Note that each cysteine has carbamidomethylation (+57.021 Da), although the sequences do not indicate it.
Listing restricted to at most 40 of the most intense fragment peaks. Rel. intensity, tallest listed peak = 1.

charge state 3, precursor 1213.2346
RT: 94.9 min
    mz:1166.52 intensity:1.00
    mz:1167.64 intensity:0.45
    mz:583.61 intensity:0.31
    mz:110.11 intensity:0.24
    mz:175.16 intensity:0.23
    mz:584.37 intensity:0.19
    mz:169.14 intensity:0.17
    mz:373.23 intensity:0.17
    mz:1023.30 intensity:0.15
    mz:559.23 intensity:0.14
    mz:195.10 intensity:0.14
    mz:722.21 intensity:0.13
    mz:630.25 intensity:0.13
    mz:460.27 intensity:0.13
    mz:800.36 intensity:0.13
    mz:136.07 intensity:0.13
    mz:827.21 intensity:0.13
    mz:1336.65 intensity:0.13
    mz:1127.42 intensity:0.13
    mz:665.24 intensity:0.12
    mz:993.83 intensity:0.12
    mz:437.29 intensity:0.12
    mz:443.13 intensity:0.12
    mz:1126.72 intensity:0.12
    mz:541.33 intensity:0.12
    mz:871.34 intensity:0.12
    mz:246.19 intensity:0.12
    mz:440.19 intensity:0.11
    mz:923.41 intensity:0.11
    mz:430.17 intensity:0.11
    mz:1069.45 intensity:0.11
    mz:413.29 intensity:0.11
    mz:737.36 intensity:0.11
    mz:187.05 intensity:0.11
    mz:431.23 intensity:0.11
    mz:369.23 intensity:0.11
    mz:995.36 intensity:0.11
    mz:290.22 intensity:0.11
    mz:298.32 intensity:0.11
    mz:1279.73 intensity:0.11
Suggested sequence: EAGDDEAMFYDEDYVTALEHGLPPTAGLGIGIDR, probability 90%
Formula: C159H237N39O57S | Theoretical neutral mass: 3636.6566 Da | Precursor mass error: +7.0 ppm | Bond coverage: 13 of 33 | Observed mass: 3636.682 Da | Order not shown by the fragments: E1-G3, D5-Y14, V15-E19, P24-T25, G27-L28, G29-I30, G31-D33
Peak annotations: 1166.52 y12 | 1167.64 y12 M+1 | 583.61 y12++ | 110.11 imm H | 175.16 y1 | 630.25 y6 | 460.27 y4 | 800.36 y8 | 136.07 imm Y | 1336.65 y14 | 1127.42 y31+++ | 993.83 y20++ | 443.13 y4-NH3 | 871.34 y9 | 1069.45 y11 | 737.36 y15++ | 187.05 b4++ | 1279.73 y13

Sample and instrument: The digesting enzyme was trypsin. The experiment used Orbitrap Fusion Lumos as its mass spectrometer. MS2 resolution: low (0.5 m/z tolerance).